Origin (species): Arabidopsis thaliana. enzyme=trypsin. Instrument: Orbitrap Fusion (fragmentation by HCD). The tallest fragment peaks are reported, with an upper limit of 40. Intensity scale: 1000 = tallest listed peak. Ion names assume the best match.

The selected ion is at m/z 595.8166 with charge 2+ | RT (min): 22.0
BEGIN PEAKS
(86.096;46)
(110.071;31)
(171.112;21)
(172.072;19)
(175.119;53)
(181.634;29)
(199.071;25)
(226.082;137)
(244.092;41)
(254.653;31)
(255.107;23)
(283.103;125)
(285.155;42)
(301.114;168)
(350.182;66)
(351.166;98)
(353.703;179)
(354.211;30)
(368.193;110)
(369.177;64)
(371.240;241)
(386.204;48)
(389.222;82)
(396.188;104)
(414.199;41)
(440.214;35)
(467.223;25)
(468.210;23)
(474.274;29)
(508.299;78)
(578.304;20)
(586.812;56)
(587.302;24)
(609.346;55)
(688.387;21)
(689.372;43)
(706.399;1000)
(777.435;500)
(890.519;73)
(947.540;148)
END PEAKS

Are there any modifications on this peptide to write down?
No, there is none to report.

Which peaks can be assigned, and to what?
706.40 y_6+; 777.44 y_7+; 371.24 y_3+; 353.70 y_6++; 301.11 b_3+; 947.54 y_9+; 226.08 b_2-H2O+; 283.10 b_3-H2O+; 396.19 b_4-H2O+; 389.22 y_7++; 508.30 y_4+; 890.52 y_8+; 586.81 p-H2O++; 609.35 y_5+; 175.12 y_1+; 386.20 a_4+; 86.10 immonium L/I; 689.37 y_6-NH3+; 285.16 internal NGL; 244.09 b_2+; 414.20 b_4+; 110.07 immonium H; 354.21 y_3-NH3+; 474.27 y_9++; 467.22 b_5-H2O+; 587.30 p-NH3++; 468.21 b_5-NH3+; 171.11 internal GL; 688.39 y_6-H2O+; 172.07 internal NG

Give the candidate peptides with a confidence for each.
ENGLAPTHPVR
Confidence: 0.99
Runners-up: none

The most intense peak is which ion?
That's y_6+ at m/z 706.399, in other words the last 6 residues (PTHPVR), charge 1+.

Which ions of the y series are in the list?
y1, y3, y4, y5, y6, y7, y8 and y9.

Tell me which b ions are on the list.
b2, b3 and b4.

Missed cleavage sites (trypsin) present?
No site was missed.